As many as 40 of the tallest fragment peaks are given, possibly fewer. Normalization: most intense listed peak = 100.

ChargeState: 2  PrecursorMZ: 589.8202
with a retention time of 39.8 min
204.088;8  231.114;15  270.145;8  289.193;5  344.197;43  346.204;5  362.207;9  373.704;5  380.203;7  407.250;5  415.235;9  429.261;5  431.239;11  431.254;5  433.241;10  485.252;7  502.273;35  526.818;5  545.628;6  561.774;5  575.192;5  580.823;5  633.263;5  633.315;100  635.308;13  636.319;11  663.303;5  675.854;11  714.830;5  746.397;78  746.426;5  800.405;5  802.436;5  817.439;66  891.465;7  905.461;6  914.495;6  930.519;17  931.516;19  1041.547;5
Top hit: FTLAIMAAQGR, probability 99%
Modifications: none
Chemical formula: C52H87N15O14S
Calculated mass: 1177.6278 Da
Mass error: -1.6 ppm
Explained intensity: 74%
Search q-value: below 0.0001
From protein: Valine--tRNA ligase (valS, Q57DG5)
Protein positions: 579-589
Observed mass: 1177.626 Da
Marked peaks:
204.088;8[unassigned]  231.114;15[b2-H2O]  270.145;8[unassigned]  289.193;5[unassigned]  344.197;43[b3-H2O]  346.204;5[unassigned]  362.207;9[b3]  373.704;5[y7(2+)]  380.203;7[unassigned]  407.250;5[unassigned]  415.235;9[b4-H2O]  429.261;5[unassigned]  431.239;11[y4]  431.254;5[unassigned]  433.241;10[b4]  485.252;7[y5-NH3]  502.273;35[y5]  526.818;5[unassigned]  545.628;6[unassigned]  561.774;5[unassigned]  575.192;5[unassigned]  580.823;5[precursor-H2O(2+)]  633.263;5[unassigned]  633.315;100[y6]  635.308;13[unassigned]  636.319;11[unassigned]  663.303;5[unassigned]  675.854;11[unassigned]  714.830;5[unassigned]  746.397;78[y7]  746.426;5[unassigned]  800.405;5[y8-NH3]  802.436;5[unassigned]  817.439;66[y8]  891.465;7[unassigned]  905.461;6[unassigned]  914.495;6[unassigned]  930.519;17[y9]  931.516;19[y9+i]  1041.547;5[unassigned]

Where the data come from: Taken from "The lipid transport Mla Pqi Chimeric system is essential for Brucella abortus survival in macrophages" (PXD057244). The analysed material came from Brucella abortus. Recorded for this sample: material: cell lysate; extract: Strep-tag affinity pull-down of MpcA (MagStrep XT beads). The digesting enzyme was trypsin. The data come from timsTOF Pro.